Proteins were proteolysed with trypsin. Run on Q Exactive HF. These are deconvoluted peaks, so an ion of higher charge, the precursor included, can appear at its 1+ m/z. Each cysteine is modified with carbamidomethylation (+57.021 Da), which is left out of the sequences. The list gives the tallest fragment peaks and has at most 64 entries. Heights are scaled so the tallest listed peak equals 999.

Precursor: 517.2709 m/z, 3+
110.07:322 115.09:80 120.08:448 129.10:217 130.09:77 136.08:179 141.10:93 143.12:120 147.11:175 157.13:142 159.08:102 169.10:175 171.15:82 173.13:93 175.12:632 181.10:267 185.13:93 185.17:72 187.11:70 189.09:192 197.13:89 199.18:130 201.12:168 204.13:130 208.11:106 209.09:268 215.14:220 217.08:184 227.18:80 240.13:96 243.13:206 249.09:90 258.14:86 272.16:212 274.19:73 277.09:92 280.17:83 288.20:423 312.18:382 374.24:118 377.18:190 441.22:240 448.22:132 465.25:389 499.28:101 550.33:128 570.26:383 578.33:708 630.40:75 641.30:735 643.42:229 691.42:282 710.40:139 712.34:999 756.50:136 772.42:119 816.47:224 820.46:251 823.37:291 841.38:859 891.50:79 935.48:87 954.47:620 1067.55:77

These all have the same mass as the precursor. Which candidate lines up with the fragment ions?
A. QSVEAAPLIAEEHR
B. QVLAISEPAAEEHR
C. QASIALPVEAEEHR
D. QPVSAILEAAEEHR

(D)
Matched b and y ions stand at 5 for A, 6 for B, 5 for C and 9 for D.

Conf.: 99%
Fragment annotation:
imm(H)	110.07
internal-AI-CO	157.13
internal-SA	159.08
internal-VS-H2O	169.10
y1	175.12
internal-AI	185.13
internal-VS	187.11
internal-PV	197.13
internal-IL-CO	199.18
b2-H2O	208.11
b2-NH3	209.09
internal-LE-CO	215.14
internal-IL	227.18
internal-VSA-H2O	240.13
internal-LE	243.13
internal-VSA	258.14
internal-SAI	272.16
y2	312.18
y3	441.22
b5-H2O	465.25
y4	570.26
b6-H2O	578.33
y5	641.30
b7-H2O	691.42
y6	712.34
b8-H2O	820.46
y7-H2O	823.37
y7	841.38
b9-H2O	891.50
y8	954.47
y9	1067.55